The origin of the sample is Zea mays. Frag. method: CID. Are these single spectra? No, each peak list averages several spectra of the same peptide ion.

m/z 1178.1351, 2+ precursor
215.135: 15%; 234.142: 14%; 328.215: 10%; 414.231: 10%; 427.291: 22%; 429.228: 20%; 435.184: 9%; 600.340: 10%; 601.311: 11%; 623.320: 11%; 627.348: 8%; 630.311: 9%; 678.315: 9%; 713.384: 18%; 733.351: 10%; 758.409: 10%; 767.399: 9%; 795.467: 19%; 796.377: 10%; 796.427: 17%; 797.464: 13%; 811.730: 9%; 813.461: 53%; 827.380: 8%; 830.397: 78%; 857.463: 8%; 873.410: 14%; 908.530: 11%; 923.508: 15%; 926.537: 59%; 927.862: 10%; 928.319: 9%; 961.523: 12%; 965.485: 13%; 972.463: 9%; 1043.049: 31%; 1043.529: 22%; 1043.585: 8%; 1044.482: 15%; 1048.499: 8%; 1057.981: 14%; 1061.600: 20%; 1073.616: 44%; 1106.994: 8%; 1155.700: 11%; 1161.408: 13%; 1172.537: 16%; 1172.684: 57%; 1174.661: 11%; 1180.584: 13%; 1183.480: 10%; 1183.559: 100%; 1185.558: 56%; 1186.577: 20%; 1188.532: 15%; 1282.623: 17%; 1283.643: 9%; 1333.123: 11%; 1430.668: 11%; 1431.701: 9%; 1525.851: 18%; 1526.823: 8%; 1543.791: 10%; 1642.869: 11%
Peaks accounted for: y2 +SK (234.142), y6 (733.351), y7 +P (830.397), y10 +PQQ (1183.559), y11 +V (1282.623), b2 +TL (215.135), b3 +L (328.215), b4 +V (427.291), b8 (813.461), b9 +I (926.537), b10 +F (1073.616), b11 +V (1172.684), b14 +PQQ (1525.851), b8-18 (795.467), b9-18 (908.530), LVTD internal (429.228), y11+i (1283.643)
Interpretation: TLLVTDAVIFVPQQPPEC[+57.0215]ISK
Reliability: 99%
Theoretical neutral mass: 2354.2556 Da
Matched intensity: 47%